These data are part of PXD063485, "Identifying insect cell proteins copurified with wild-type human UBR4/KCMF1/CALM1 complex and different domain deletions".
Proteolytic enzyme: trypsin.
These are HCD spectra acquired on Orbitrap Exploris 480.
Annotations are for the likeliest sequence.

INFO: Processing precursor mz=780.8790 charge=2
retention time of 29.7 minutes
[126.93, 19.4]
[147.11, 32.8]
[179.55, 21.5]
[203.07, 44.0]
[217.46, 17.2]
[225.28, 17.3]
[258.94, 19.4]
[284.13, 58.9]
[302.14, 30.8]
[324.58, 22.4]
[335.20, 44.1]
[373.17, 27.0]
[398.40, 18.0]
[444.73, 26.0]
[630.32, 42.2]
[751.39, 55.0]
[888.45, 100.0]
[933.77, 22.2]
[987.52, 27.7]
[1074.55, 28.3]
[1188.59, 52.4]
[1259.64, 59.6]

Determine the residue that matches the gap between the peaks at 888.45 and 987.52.
The residue mass of valine (V) is 99.07, which matches the gap of 99.07.

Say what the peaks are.
147.11 = y1, 335.20 = y3, 751.39 = y7, 888.45 = y8, 444.73 = y8++, 987.52 = y9, 1074.55 = y10, 1188.59 = y11, 1259.64 = y12, 630.32 = y12++, 203.07 = b2, 302.14 = b3, 373.17 = b4, 284.13 = b3-H2O

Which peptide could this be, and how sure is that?
DSVANSVHSTLDSTK
Certainty: very strong
Lower-ranked matches: none in contention

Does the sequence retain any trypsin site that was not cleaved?
No.

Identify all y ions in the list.
y1, y3, y7, y8, y9, y10, y11 and y12.

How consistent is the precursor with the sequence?
From the calculated m/z, 780.8786, an error of +0.5 ppm follows.